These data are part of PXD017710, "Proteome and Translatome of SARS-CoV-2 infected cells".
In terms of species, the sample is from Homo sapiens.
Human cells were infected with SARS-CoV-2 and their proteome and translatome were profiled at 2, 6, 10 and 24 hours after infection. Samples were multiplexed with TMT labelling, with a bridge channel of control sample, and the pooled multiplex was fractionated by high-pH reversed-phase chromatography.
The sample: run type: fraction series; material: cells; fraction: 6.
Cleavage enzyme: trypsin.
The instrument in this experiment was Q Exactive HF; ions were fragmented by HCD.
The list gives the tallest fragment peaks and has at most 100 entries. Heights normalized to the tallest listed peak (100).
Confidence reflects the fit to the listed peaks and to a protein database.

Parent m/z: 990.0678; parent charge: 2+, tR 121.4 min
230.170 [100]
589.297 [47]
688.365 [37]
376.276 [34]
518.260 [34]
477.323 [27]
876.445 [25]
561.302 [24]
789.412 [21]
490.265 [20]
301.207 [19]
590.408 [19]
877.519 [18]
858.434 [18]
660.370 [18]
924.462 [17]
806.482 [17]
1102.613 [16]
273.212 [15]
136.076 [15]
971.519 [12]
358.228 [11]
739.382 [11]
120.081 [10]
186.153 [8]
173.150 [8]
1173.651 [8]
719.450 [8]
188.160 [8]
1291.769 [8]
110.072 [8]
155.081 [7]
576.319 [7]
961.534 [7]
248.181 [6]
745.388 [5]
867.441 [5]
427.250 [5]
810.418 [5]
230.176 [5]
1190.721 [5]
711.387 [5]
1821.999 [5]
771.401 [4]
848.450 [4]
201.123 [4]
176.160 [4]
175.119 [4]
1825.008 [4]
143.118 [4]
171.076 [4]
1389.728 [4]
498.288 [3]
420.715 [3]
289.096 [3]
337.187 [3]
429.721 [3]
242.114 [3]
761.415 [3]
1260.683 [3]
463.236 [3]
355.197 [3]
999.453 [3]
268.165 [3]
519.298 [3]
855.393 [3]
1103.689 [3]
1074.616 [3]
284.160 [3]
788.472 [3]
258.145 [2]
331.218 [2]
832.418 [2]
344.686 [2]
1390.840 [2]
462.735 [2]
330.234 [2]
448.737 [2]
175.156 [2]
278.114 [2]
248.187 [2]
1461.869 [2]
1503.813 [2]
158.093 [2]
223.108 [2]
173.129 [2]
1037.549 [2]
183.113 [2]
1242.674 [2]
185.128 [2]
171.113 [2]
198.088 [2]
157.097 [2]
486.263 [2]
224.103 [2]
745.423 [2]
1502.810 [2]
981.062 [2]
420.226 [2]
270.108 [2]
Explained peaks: 230.170 intact tag, 589.297 b4, 688.365 b5, 376.276 y1, 518.260 b3, 477.323 y2, 876.445 b7, 561.302 a4, 789.412 b6, 490.265 a3, 301.207 b1, 590.408 y3, 877.519 y6, 858.434 b7-H2O, 660.370 a5, 806.482 y5, 1102.613 b9, 273.212 a1, 971.519 b8-H2O, 358.228 b2, 1173.651 b10, 719.450 y4, 1291.769 y10, 1190.721 y9, 771.401 b6-H2O, 848.450 a7, 201.123 int. VT, 143.118 int. AV-CO, 1389.728 b12, 289.096 int. GC[Carbamidomethyl]A, 761.415 a6, 1260.683 b11, 1103.689 y8, 1074.616 a9, 788.472 y5-H2O, 1390.840 y11, 330.234 a2, 1461.869 y12, 1503.813 b13 isotope, 173.129 int. VT-CO, 183.113 int. VT-H2O, 1242.674 b11-H2O, 185.128 int. LA, 171.113 int. AV, 1502.810 b13, 981.062 parent-H2O(2+)
Likeliest peptide: [TMT6plex]-AGC[Carbamidomethyl]AVTSLLASELTK[TMT6plex]
Est. probability: 0.99
Lower-ranked matches: none found
Modifications: a TMT 6/10/11-plex tag on the N-terminus, carbamidomethylation on C3 and a TMT 6/10/11-plex tag on K15; Chemical formula: C80[13C]8H153N19[15N]2O27S; Calculated mass: 1978.1175 Da; Cleavages seen: 13 of 14; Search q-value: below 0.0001